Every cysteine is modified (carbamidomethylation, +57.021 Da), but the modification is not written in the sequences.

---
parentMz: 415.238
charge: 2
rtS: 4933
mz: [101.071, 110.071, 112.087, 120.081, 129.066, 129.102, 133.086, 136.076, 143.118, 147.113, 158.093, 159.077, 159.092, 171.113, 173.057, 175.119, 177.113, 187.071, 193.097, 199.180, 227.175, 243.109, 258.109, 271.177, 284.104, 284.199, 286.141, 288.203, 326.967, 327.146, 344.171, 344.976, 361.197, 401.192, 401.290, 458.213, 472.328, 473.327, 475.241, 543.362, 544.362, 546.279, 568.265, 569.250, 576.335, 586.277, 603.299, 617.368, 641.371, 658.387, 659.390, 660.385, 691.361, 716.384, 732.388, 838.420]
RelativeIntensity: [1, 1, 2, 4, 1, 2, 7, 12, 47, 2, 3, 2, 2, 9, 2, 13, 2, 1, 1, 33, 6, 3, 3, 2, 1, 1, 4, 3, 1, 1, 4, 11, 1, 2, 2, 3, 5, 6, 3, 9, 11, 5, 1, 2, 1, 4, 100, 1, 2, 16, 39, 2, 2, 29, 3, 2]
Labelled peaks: 101.071 internal-GA-CO; 112.087 imm. R-NH3; 129.066 internal-GA; 143.118 internal-LG-CO; 158.093 y1-NH3; 159.092 imm. W; 171.113 internal-LG; 175.119 y1; 199.180 a2; 227.175 b2; 243.109 internal-GAN; 284.199 b3; 344.171 y2-NH3; 361.197 y2; 458.213 y3-NH3; 475.241 y3; 546.279 y4; 586.277 y5-NH3; 603.299 y5; 716.384 y6
Best candidate: LLGANWR
Estimated probability: 0.99
Chemical formula: C38H60N12O9 | Explained intensity: 61% | Cleavages seen: 6 of 6 | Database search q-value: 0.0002 | Species: Saccharomyces cerevisiae | Residues whose order the peaks leave open: none

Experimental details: The sample was prepared from Saccharomyces cerevisiae. Sample conditions: material: mitochondria. Digest: trypsin. Data acquired on Orbitrap Exploris 480.